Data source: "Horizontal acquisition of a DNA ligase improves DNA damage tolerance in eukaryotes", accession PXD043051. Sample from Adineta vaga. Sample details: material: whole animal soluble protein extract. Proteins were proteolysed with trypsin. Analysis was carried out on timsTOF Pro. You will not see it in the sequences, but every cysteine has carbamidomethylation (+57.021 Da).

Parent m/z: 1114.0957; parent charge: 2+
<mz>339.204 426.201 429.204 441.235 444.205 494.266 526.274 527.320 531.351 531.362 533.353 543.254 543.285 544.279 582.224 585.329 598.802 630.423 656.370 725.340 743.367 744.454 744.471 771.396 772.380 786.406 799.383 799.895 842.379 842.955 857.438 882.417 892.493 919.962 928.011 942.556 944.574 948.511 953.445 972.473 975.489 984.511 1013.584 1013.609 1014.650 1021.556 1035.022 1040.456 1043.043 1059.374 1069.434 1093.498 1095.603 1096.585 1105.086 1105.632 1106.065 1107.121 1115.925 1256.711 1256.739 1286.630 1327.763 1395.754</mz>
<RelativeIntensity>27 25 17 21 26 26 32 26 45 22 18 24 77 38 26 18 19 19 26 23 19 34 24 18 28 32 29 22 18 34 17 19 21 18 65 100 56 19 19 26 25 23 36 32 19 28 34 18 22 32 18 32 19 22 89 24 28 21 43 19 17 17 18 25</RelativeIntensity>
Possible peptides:
* EGSVAVIDEADKAPTNVTGILK [0.99]
PTMs: none | Elemental formula: C96H163N25O35 | Monoisotopic mass: 2226.1743 Da | Matched intensity: 44% | Bond coverage: 13 of 21 | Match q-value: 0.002 | Observed mass: 2226.177 Da | Residues the ladder does not order: E1-V4, D11-K12, P14-T15, T18-I20, L21-K22
Peak annotations: 531.351 is y5, 630.423 is y6, 744.454 is y7, 942.556 is y9, 1013.609 is y10, 1256.711 is y12, 1327.763 is y13, 786.406 is y15 2+, 842.955 is y16 2+, 892.493 is y17 2+, 928.011 is y18 2+, 444.205 is b5, 543.285 is b6, 656.370 is b7, 771.396 is b8, 799.383 is b16 2+, 984.511 is b20 2+, 426.201 is b5-H2O, 882.417 is b9-H2O, 953.445 is b10-H2O, 598.802 is b12-H2O 2+, 975.489 is b20-H2O 2+, 1105.086 is precursor-H2O 2+